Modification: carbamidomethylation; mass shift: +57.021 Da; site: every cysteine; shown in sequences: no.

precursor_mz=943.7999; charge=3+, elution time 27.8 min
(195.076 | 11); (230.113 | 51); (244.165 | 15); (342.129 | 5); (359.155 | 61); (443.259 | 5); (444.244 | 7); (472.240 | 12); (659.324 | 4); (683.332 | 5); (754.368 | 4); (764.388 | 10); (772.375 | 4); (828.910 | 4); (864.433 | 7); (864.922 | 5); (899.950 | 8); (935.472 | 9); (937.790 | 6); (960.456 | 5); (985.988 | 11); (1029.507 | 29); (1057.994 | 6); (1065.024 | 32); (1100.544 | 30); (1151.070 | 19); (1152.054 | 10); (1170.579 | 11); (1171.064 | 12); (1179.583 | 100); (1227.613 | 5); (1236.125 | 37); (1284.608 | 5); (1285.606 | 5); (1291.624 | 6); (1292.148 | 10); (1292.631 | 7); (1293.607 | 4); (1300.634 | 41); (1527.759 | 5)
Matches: {"TQEIGTAASTAAAEPAKRDTAESEAQPK": "confident"}
Mods: none | Elemental formula: C116H193N35O47 | Error: -0.3 ppm | Cleavages seen: 17 of 27 | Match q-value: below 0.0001 | Protein: Uncharacterized protein (A0A7M7IMA8) | Location: 301-328 | Species: Nasonia vitripennis | Measured neutral mass: 2828.378 Da | Order not shown by the fragments: T1-Q2, S9-T10, P15-D19, A21-E22, S23-E24, A25-Q26, P27-K28
Matched peaks: 244.17 -> y2 +PK; 443.26 -> y4 +AQ; 659.32 -> y6 +SE; 1527.76 -> y14; 764.39 -> y14 2+; 828.91 -> y15 2+ +E; 864.43 -> y16 2+ +A; 899.95 -> y17 2+ +A; 1029.51 -> y20 2+ +STA; 1065.02 -> y21 2+ +A; 1100.54 -> y22 2+ +A; 1151.07 -> y23 2+ +T; 1179.58 -> y24 2+ +G; 1236.13 -> y25 2+ +I; 1300.63 -> y26 2+ +E; 230.11 -> b2 +TQ; 359.16 -> b3 +E; 472.24 -> b4 +I; 772.38 -> b8; 960.46 -> b10 +ST; 935.47 -> b19 2+; 985.99 -> b20 2+ +T; 1293.61 -> b26 2+; 1170.58 -> y24-H2O 2+; 1171.06 -> y24-NH3 2+; 1227.61 -> y25-NH3 2+; 1291.62 -> y26-H2O 2+; 1292.15 -> y26-NH3 2+; 342.13 -> b3-NH3; 683.33 -> b7-H2O; 754.37 -> b8-H2O; 1284.61 -> b14-H2O; 1285.61 -> b14-NH3; 444.24 -> a4; 937.79 -> precursor-H2O 3+

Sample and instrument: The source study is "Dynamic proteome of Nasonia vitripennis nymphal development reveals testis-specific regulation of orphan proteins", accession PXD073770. The sample under study is from Nasonia vitripennis. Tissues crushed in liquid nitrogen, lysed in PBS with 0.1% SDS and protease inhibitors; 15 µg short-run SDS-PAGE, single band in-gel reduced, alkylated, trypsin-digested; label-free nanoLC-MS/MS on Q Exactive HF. Digestion was done with trypsin. Recorded on Q Exactive HF.